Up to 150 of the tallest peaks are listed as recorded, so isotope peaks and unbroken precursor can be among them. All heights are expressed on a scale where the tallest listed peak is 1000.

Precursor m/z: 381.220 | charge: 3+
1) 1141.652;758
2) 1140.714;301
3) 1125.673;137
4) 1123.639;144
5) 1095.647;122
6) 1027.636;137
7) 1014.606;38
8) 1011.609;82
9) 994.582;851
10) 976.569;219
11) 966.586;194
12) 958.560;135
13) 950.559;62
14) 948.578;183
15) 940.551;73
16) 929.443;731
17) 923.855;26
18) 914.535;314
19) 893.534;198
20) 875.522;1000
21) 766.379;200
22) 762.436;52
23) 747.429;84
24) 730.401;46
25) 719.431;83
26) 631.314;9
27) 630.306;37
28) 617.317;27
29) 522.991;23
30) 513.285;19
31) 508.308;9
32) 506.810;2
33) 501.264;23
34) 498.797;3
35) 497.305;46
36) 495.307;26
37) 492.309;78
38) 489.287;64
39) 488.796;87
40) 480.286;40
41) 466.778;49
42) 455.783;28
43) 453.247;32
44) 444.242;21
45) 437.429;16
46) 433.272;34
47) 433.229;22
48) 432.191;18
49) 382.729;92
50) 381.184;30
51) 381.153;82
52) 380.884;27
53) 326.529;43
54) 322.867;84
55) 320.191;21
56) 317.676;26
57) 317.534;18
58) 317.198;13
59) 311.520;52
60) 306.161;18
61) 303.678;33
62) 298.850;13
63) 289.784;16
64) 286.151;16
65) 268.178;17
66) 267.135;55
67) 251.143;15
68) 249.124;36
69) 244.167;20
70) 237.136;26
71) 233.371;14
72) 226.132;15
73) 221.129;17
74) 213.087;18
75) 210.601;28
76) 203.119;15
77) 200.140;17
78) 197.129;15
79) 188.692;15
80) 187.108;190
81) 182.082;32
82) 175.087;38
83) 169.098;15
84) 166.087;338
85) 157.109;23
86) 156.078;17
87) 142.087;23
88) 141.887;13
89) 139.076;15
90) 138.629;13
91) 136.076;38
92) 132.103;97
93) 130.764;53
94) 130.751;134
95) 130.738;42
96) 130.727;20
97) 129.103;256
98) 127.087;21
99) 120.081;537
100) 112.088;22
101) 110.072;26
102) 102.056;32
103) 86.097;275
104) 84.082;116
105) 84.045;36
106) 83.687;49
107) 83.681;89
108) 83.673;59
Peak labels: 166.087 [y1], 267.135 [y2], 157.109 [b2 2+], 317.676 [b5 2+], 747.429 [b6], 875.522 [b7], 976.569 [b8], 249.124 [y2-H2O], 617.317 [b5-NH3], 730.401 [b6-NH3], 958.560 [b8-H2O], 719.431 [a6], 948.578 [a8], 1141.652 [prec], 84.082 [K-NH3 immonium], 86.097 [L/I immonium], 112.088 [R-NH3 immonium], 120.081 [F immonium]
Top candidate: RRFSSLKTF
Chance of being right: 99%
Runners-up: none close
Formula: C52H84N16O13
Backbone bonds with an ion: 5 of 8
Source protein: SUN domain-containing protein 2 (SUN2, Q9UH99)
Protein positions: 205-213
Taxon: Homo sapiens
Neutral mass: 1140.638 Da

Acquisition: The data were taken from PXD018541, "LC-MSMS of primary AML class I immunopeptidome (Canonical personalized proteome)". Sample source (organism): Homo sapiens. The sample: material: xenograft tumor from NSG mouse; clinical group: acute myeloid leukemia; extract: MHC class I peptides. No digest: the peptides were measured without adding a protease. The data come from Q Exactive HF.